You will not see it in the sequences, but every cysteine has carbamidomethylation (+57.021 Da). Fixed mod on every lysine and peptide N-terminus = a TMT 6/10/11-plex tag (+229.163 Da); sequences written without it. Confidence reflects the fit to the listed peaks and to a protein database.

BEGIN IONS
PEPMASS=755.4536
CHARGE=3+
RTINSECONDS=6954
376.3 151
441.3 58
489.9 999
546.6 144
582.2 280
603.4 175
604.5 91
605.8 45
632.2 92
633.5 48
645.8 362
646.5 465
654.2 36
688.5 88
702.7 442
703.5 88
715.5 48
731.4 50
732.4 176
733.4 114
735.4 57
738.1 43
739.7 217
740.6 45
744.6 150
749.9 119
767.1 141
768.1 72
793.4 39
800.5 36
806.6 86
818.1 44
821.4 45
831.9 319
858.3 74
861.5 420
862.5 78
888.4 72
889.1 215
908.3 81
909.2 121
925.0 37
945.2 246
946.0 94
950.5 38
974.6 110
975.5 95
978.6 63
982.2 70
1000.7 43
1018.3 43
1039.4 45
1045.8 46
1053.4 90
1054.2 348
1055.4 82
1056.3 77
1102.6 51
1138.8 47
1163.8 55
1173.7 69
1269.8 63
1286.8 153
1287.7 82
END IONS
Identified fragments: 376.3 [y1], 489.9 [b4^2], 546.6 [b5^2], 582.2 [b6^2], 603.4 [y3], 604.5 [y3 M+1], 645.8 [b7^2], 702.7 [b8^2], 732.4 [y4], 767.1 [b9^2], 831.9 [b10^2], 861.5 [y5], 862.5 [y5 M+1], 945.2 [b12^2], 974.6 [y6], 978.6 [b4], 1102.6 [y7], 1173.7 [y8], 1286.8 [y9], 1287.7 [y9 M+1]
Top hit: YKLDIAQLEENLK
Estimated confidence: confident
Formula: C95[13C]12H177N20[15N]3O29; Precursor mass error: -0.3 ppm; Intensity explained: 54%; Bonds covered: 8 of 12; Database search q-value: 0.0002; Source protein: Hyaluronan mediated motility receptor (HMMR, O75330); Residues: 250-262; Organism: Homo sapiens; Precursor neutral mass: 2263.339 Da

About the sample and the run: The specimen is from Homo sapiens. Protease: trypsin. Instrument: Orbitrap Fusion Lumos, CID. MS2 resolution: low (0.5 m/z tolerance).